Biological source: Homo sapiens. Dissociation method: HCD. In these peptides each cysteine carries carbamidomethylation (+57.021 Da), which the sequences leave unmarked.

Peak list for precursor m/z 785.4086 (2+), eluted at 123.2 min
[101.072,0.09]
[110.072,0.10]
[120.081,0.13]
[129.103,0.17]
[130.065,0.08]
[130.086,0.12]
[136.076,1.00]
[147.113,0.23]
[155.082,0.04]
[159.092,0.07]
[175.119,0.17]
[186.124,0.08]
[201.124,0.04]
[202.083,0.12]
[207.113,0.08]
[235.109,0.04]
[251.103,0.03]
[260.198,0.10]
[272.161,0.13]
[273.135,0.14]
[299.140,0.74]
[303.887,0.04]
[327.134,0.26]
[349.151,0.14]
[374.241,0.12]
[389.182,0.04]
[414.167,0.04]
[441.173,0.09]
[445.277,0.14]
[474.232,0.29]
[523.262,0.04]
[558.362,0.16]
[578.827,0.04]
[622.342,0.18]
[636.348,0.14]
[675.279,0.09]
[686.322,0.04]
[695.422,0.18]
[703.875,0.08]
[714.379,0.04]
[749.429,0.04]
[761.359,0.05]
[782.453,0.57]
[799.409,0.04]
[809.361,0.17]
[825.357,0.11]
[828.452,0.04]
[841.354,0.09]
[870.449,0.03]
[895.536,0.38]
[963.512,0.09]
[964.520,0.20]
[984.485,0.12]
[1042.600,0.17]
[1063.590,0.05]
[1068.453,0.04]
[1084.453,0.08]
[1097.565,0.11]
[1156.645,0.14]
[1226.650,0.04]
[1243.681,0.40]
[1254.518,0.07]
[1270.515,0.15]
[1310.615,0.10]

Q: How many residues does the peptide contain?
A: A total of 13 residues.

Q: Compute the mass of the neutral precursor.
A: M = (m/z − 1.00728) × 2 = 1568.803 Da.

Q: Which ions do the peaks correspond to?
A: 147.113 y1; 260.198 y2; 374.241 y3; 445.277 y4; 558.362 y5; 695.422 y6; 782.453 y7; 895.536 y8; 1042.600 y9; 1156.645 y10; 578.827 y10^2+; 1243.681 y11; 622.342 y11^2+; 703.875 y12^2+; 327.134 b2; 414.167 b3; 675.279 b5; 1310.615 b11; 129.103 y1-18; 130.086 y1-17; 1226.650 y11-17; 299.140 a2; 201.124 int IS; 202.083 int SN; 251.103 int YS; 349.151 int SNF; 110.072 imm H; 120.081 imm F; 136.076 imm Y

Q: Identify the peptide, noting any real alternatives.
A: YYSNFISHLANIK
Confidence: 99%
Other candidates: -

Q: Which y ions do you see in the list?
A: y1, y2, y3, y4, y5, y6, y7, y8, y9, y10, y11 and y12.

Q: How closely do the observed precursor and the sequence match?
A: m/z (calc) = 785.4066; error = +2.5 ppm.

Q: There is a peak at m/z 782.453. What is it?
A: The ion y7 gives the peak at m/z 782.453; it corresponds to the last 7 residues (SHLANIK), charge 1+.

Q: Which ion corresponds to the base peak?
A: m/z: 136.076 | Ion: imm Y | Description: the immonium ion of tyrosine